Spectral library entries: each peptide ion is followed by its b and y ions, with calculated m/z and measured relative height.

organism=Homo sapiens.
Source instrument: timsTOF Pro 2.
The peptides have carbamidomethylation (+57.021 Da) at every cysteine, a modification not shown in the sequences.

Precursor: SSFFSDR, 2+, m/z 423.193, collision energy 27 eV
290.146 8 y2
377.178 60 y3
524.246 100 y4
671.315 92 y5
758.347 49 y6

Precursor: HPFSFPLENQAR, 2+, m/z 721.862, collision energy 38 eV
235.119 49 b2
374.215 43 y3
469.219 31 b4
488.258 19 y4
616.288 34 b5
617.300 36 y5
713.341 69 b6
730.384 19 y6
827.437 100 y7
974.505 16 y8
1061.537 28 y9
1197.569 23 b10
1208.606 33 y10
1268.606 11 b11
1305.659 16 y11

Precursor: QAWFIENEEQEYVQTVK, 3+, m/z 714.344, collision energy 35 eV
246.181 33 y2
287.682 35 y5(2+)
347.229 29 y3
369.213 40 y6(2+)
386.182 26 b3
475.287 34 y4
497.764 28 y8(2+)
533.251 45 b4
574.356 61 y5
646.335 31 b5
683.828 18 y11(2+)
737.419 43 y6
775.377 13 b6
804.891 35 y13(2+)
866.462 100 y7
889.420 3 b7
994.520 17 y8
1018.463 20 b8
1123.563 21 y9
1147.505 24 b9
1252.606 10 y10
1275.564 24 b10
1404.607 17 b11

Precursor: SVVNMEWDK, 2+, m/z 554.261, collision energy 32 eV
262.140 27 y2
286.176 17 b3
448.219 35 y3
577.262 47 y4
660.302 13 b6
708.302 29 y5
822.345 100 y6
921.413 55 y7

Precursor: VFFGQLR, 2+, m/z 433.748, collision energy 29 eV
247.144 8 b2
288.203 1 y2
416.262 5 y3
473.283 31 y4
620.352 100 y5
692.377 5 b6
767.420 35 y6